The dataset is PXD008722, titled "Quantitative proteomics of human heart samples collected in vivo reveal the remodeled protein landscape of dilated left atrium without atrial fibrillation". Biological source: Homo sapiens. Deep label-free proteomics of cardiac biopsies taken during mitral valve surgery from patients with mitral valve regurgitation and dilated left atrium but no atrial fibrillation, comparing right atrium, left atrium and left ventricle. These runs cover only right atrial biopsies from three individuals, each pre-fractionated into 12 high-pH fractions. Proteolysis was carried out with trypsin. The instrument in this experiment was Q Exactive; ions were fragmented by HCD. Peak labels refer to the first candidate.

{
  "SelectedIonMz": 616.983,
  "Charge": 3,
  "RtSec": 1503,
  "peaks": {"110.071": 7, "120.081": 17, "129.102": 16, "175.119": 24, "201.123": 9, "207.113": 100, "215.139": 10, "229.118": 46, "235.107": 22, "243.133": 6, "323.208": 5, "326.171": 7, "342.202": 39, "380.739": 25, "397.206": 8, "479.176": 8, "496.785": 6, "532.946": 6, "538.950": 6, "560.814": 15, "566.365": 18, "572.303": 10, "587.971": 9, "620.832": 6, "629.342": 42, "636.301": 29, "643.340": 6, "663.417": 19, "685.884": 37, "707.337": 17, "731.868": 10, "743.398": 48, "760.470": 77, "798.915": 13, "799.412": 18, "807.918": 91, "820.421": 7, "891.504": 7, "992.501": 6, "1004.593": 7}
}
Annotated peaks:
y1 175.119
y7^2 496.785
y8^2 560.814
y9^2 629.342
y10^2 685.884
y11^2 743.398
y12^2 807.918
y12^3 538.950
y13^3 587.971
b2 235.107
b4 479.176
y9-17^2 620.832
y12-18^2 798.915
y12-17^2 799.412
a2 207.113
immonium H 110.071
immonium F 120.081
Candidate sequences:
1) SFEDIHQYREQIKR (0.99)
Chemical formula: C81H125N25O25
Calculated monoisotopic mass: 1847.9278 Da
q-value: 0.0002
From protein: GTPase HRas (HRAS, P01112)
Organism: Homo sapiens
Measured neutral mass: 1847.927 Da
Order taken from the database: Y8-K13
Probable co-eluting peptide: VEIMPPPPKPK/2 at m/z 616.86, with b2 229.118, b3 342.202, y5 566.365, y6 663.417, y7 760.470, y8 891.504, y9 1004.593